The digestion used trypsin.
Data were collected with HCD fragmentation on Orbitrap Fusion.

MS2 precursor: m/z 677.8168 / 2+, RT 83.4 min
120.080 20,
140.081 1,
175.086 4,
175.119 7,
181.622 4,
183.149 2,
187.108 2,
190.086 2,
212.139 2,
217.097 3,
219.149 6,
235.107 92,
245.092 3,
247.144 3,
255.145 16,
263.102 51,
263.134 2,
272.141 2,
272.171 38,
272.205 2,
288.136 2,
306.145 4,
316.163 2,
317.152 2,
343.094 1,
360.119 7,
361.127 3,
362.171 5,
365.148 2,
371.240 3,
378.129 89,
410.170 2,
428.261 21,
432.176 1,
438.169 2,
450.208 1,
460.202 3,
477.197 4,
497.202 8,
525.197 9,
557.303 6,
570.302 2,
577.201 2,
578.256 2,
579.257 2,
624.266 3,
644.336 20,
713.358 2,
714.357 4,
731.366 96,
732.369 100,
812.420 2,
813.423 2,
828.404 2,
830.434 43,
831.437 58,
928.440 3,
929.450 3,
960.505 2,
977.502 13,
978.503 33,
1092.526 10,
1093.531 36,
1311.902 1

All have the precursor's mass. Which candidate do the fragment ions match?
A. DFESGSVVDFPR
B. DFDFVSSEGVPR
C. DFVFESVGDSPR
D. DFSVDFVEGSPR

(B)
The b and y ion matches total 4 for A, 14 for B, 5 for C and 5 for D.

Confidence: confident, 99%
Fragment ions: 120.080 (F immonium), 175.119 (y1), 187.108 (int. VS), 219.149 (int. FV-CO), 235.107 (a2), 245.092 (b2-H2O), 247.144 (int. FV), 255.145 (y2-NH3), 263.102 (b2), 272.171 (y2), 360.119 (b3-H2O), 362.171 (int. DFV), 371.240 (y3), 378.129 (b3), 410.170 (int. FDF), 428.261 (y4), 497.202 (a4), 525.197 (b4), 557.303 (y5), 624.266 (b5), 644.336 (y6), 713.358 (y7-H2O), 731.366 (y7), 812.420 (y8-H2O), 813.423 (y8-H2O iso1), 830.434 (y8), 977.502 (y9), 1092.526 (y10)